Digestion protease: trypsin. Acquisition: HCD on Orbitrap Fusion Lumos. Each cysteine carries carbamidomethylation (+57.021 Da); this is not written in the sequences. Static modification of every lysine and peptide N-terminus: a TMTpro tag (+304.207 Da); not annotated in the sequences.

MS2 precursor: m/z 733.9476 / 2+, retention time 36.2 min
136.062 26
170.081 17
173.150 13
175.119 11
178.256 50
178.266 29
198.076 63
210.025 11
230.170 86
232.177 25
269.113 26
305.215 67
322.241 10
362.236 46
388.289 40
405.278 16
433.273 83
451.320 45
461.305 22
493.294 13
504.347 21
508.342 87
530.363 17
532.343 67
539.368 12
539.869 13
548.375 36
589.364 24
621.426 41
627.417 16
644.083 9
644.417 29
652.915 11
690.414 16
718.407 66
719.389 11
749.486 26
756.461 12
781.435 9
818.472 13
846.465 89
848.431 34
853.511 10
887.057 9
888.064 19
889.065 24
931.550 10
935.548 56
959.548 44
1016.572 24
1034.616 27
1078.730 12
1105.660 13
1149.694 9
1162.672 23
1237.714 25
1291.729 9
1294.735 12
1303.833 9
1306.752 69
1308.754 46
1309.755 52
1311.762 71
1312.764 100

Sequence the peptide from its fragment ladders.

Precursor (2+) at m/z 733.9476: neutral mass 1465.881 Da.

From the C-terminus, the y series, with water plus one proton (19.018) as its origin:
y1 451.320: +432.302 = K(+304.21)
y2 508.342: +57.022 = G
y3 621.426: +113.084 = L/I
y4 749.486: +128.060 = Q
y 935.548: +186.062 = possibly W, or A + D, or E + G
y 1034.616: +99.068 = V
y 1105.660: +71.044 = A
From the end of the y ladder to the whole peptide (MH+): 361.23 = G with the terminal +304.21

b-ion ladder, read starting at the N-terminus, from a single proton (1.007):
b1 362.236: +361.229 = G with the terminal +304.21
b2 433.273: +71.037 = A
b3 532.343: +99.070 = V
b4 589.364: +57.021 = G
b5 718.407: +129.043 = E
b6 846.465: +128.058 = Q
b7 959.548: +113.083 = L/I
b8 1016.572: +57.024 = G
What is left from the last b ion to MH+ less water: 432.31 = K(+304.21)

Peptide: GAVGEQLGK | calculated mass: 1465.875 Da. The mass differences alone cannot distinguish L from I.

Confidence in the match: 0.99
Fragment matches:
y_1	451.32
y_2	508.34
y_3	621.43
y_4	749.49
y_6	935.55
y_7	1034.62
y_8	1105.66
b_1	362.24
b_2	433.27
b_3	532.34
b_4	589.36
b_5	718.41
b_6	846.47
b_7	959.55
b_8	1016.57
a_2	405.28
a_3	504.35
a_5	690.41
a_6	818.47
a_7	931.55
tag ion	305.22